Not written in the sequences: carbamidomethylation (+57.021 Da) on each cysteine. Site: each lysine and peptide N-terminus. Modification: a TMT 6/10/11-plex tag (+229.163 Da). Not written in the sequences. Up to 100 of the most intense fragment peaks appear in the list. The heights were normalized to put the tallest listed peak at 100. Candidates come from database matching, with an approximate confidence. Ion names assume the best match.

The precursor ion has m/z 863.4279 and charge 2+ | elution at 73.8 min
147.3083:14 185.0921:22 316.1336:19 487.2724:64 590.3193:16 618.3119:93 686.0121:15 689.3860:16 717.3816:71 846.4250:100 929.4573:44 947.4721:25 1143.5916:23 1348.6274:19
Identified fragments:
487.27 → b3 +AGE
618.31 → b4 +M
717.38 → b5 +V
846.43 → b6 +E
947.47 → b7 +T
929.46 → b7-H2O
1143.59 → b9-H2O
590.32 → a4
689.39 → a5
Best candidate: AGEMVETLTVGGTTM
Confidence: 90%
Mods: only the fixed ones; Elemental formula: C69[13C]4H125N16[15N]O26S2; Bond coverage: 5 of 14; Protein match: Fatty acid-binding protein 10-A, liver basic (fabp10a, Q9I8L5); Position in protein: 105-119; Protein's organism: Danio rerio; Measured neutral mass: 1724.841 Da; Cleavage: one end was not made by the enzyme; Residues the ladder does not order: A1-E3, L8-M15

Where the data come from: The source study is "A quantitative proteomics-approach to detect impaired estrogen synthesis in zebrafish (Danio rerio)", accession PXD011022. This one is from Danio rerio. Zebrafish were exposed for 21 days to the aromatase inhibitor fadrozole at 0, 0.1, 1 and 10 µg/L in a fish short-term reproduction assay to link aromatase inhibition with reproductive effects. Liver and gonad proteomes of each sex were quantified by TMT-6plex, with the dose groups and replicates pooled into one multiplexed run per tissue. Recorded for this sample: material: liver; time: 21 days exposure. The peptides come from proteins digested with trypsin. The spectra were recorded on Q Exactive.